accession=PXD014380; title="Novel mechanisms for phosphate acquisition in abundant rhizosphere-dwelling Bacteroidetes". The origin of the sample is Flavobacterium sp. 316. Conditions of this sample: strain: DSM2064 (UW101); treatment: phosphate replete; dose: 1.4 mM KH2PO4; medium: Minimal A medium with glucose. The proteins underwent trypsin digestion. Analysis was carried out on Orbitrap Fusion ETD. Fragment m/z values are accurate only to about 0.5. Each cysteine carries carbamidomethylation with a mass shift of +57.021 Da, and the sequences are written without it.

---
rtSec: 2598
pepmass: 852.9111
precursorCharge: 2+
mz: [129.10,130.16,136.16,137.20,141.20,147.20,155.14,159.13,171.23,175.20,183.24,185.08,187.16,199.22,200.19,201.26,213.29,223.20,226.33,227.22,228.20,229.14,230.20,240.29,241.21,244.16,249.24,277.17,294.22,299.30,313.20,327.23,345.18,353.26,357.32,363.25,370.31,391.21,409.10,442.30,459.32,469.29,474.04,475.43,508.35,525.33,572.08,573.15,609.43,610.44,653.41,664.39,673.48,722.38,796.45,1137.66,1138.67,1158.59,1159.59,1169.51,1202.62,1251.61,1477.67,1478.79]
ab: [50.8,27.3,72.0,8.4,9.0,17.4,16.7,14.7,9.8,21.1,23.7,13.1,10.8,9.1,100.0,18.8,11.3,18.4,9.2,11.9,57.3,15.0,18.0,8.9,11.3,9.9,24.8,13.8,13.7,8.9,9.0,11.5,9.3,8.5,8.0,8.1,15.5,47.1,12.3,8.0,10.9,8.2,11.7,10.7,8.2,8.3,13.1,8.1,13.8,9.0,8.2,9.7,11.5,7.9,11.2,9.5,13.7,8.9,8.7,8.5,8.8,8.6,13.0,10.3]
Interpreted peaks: 147.20 [y1] | 294.22 [y2] | 409.10 [y3] | 572.08 [y4] | 673.48 [y5] | 1477.67 [y13] | 228.20 [b2] | 391.21 [b3] | 129.10 [y1-H2O] | 277.17 [y2-NH3] | 200.19 [a2] | 363.25 [a3] | 136.16 [imm Y] | 1478.79 [y13 iso1]
Sequence: NIYIAGDTALTYDM(+15.99)K [0.99]
Elemental formula: C75H117N17O26S
Precursor error: +0.0 ppm
Precursor neutral mass: 1703.808 Da
Residues whose order the peaks leave open: N1-I2, I4-L10